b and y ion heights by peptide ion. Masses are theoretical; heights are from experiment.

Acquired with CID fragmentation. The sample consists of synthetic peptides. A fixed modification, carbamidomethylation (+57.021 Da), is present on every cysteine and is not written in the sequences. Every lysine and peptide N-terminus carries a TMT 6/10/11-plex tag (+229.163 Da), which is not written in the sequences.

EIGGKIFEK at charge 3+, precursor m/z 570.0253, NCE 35
(188.6415 4) "y1++";
(359.2128 40) "b1";
(376.2757 49) "y1";
(472.2969 79) "b2";
(505.3183 20) "y2";
(528.8445 19) "b6++";
(529.3184 38) "b3";
(561.8680 17) "y5++";
(586.3398 5) "b4";
(590.3787 16) "y6++";
(602.3787 28) "b7++";
(618.8895 69) "y7++";
(652.3867 32) "y3";
(666.9000 61) "b8++";
(675.4315 100) "y8++";
(765.4708 15) "y4";
(943.5977 1) "b5";
(1179.7501 2) "y6"

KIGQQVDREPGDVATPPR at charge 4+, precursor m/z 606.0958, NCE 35
(294.2177 2) "b1++";
(350.7597 3) "b2++";
(369.2245 4) "y3";
(379.2704 2) "b3++";
(443.2997 3) "b4++";
(461.9539 4) "b8+++";
(470.2722 3) "y4";
(504.9681 12) "b9+++";
(507.3290 3) "b5++";
(541.3093 5) "y5";
(555.6165 2) "y15+++";
(556.3262 2) "b11+++";
(556.8632 5) "b6++";
(574.6237 2) "y16+++";
(594.6685 100) "b12+++";
(597.8149 7) "y11++";
(614.3767 14) "b7++";
(627.6913 7) "b13+++";
(640.3777 27) "y6";
(651.3704 12) "b14+++";
(655.3284 1) "y12++";
(685.0529 8) "b15+++";
(704.8626 2) "y13++";
(749.7548 7) "b17+++";
(755.4046 29) "y7";
(756.9485 23) "b9++";
(757.5336 3) "b3";
(768.8919 2) "y14++";
(812.4261 3) "y8";
(832.9212 1) "y15++";
(861.4319 4) "y16++";
(891.4991 4) "b12++";
(909.4789 7) "y9";
(941.0333 2) "b13++";
(976.5519 2) "b14++";
(1038.5215 1) "y10"

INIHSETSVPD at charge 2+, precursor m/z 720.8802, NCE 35
(231.0975 40) "y2";
(462.2610 20) "b6++";
(512.7849 87) "b7++";
(556.3009 73) "b8++";
(605.8351 87) "b9++";
(654.3615 13) "b10++";
(1210.6630 100) "b9"

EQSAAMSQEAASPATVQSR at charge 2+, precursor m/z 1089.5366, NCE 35
(359.2128 18) "b1";
(390.2096 8) "y3";
(458.7460 5) "y9++";
(487.2714 26) "b2";
(489.2780 10) "y4";
(574.3034 25) "b3";
(590.3256 15) "y5";
(645.3405 65) "b4";
(661.3628 5) "y6";
(716.3776 86) "b5";
(758.4155 100) "y7";
(802.8885 3) "y16++";
(845.4476 76) "y8";
(846.4045 26) "y17++";
(847.4181 64) "b6";
(916.4847 57) "y9";
(934.4501 34) "b7";
(987.5218 81) "y10";
(1062.5087 27) "b8";
(1116.5643 32) "y11";
(1191.5513 70) "b9";
(1244.6229 23) "y12";
(1262.5884 53) "b10";
(1331.6550 76) "y13";
(1333.6255 70) "b11";
(1420.6576 69) "b12";
(1462.6954 54) "y14";
(1517.7103 2) "b13";
(1533.7325 43) "y15";
(1588.7474 12) "b14";
(1604.7697 23) "y16";
(1689.7952 4) "b15";
(1691.8018 25) "y17";
(1788.8635 3) "b16";
(1819.8604 20) "y18";
(1916.9221 1) "b17"

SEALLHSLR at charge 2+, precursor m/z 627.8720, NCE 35
(256.6506 2) "y4++";
(288.2030 7) "y2";
(313.1927 6) "y5++";
(317.2022 17) "b1";
(369.7347 4) "y6++";
(375.2350 17) "y3";
(405.2532 2) "y7++";
(440.7581 26) "b6++";
(446.2448 48) "b2";
(469.7745 9) "y8++";
(484.2741 63) "b7++";
(512.2939 26) "y4";
(517.2819 69) "b3";
(540.8162 15) "b8++";
(630.3660 24) "b4";
(738.4621 24) "y6";
(743.4501 100) "b5";
(809.4992 67) "y7";
(880.5090 28) "b6";
(938.5418 19) "y8";
(967.5410 22) "b7";
(1080.6251 24) "b8"

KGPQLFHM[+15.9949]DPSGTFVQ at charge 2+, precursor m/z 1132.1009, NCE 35
(551.2824 3) "y5";
(587.4281 21) "b1";
(638.3144 1) "y6";
(644.4496 7) "b2";
(707.4075 5) "b8++";
(735.3672 78) "y7";
(741.5023 1) "b3";
(764.9210 64) "b9++";
(838.8905 2) "y15++";
(850.3941 5) "y8";
(856.9634 3) "b11++";
(869.5609 15) "b4";
(885.4741 7) "b12++";
(935.9979 6) "b13++";
(982.6450 32) "b5";
(997.4295 3) "y9";
(1009.5321 24) "b14++";
(1059.0663 100) "b15++";
(1129.7134 1) "b6";
(1134.4884 1) "y10";
(1266.7723 31) "b7";
(1281.5569 6) "y11";
(1394.6409 3) "y12";
(1413.8077 10) "b8";
(1528.8346 94) "b9";
(1619.7522 2) "y14";
(1676.7737 7) "y15"

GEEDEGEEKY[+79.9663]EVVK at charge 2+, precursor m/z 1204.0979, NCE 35
(376.2757 30) "y1";
(416.2343 10) "b2";
(475.3441 14) "y2";
(545.2769 17) "b3";
(574.4125 14) "y3";
(660.3038 100) "b4";
(703.4551 7) "y4";
(789.3464 38) "b5";
(809.9283 8) "y9++";
(846.3679 17) "b6";
(852.8740 2) "b10++";
(874.4496 9) "y10++";
(917.3953 11) "b11++";
(931.9631 5) "y11++";
(946.4848 6) "y5";
(966.9294 12) "b12++";
(975.4105 31) "b7";
(996.4844 7) "y12++";
(1016.4636 25) "b13++";
(1061.0057 3) "y13++";
(1104.4530 30) "b8";
(1303.7427 14) "y6";
(1432.7853 3) "y7";
(1461.7109 8) "b9";
(1561.8279 2) "y8";
(1618.8494 24) "y9";
(1704.7406 2) "b10";
(1747.8920 21) "y10";
(1833.7832 10) "b11";
(1862.9189 9) "y11";
(1932.8516 7) "b12";
(1991.9615 1) "y12"

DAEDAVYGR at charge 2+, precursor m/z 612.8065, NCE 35
(175.1190 1) "y1";
(232.1404 1) "y2";
(345.1971 13) "b1";
(395.2037 3) "y3";
(416.2343 5) "b2";
(494.2722 2) "y4";
(545.2769 13) "b3";
(565.3093 100) "y5";
(660.3038 97) "b4";
(680.3362 11) "y6";
(731.3409 19) "b5";
(809.3788 4) "y7";
(830.4093 33) "b6";
(880.4159 20) "y8";
(993.4727 9) "b7";
(1050.4941 9) "b8"

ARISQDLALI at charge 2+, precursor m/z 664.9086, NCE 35
(245.1860 2) "y2";
(301.2073 3) "b1";
(393.2452 1) "b5++";
(450.7587 61) "b6++";
(507.3007 23) "b7++";
(542.8193 90) "b8++";
(599.3613 100) "b9++";
(785.4831 1) "b5";
(900.5101 4) "b6";
(1013.5941 4) "b7";
(1084.6312 16) "b8";
(1197.7153 2) "b9"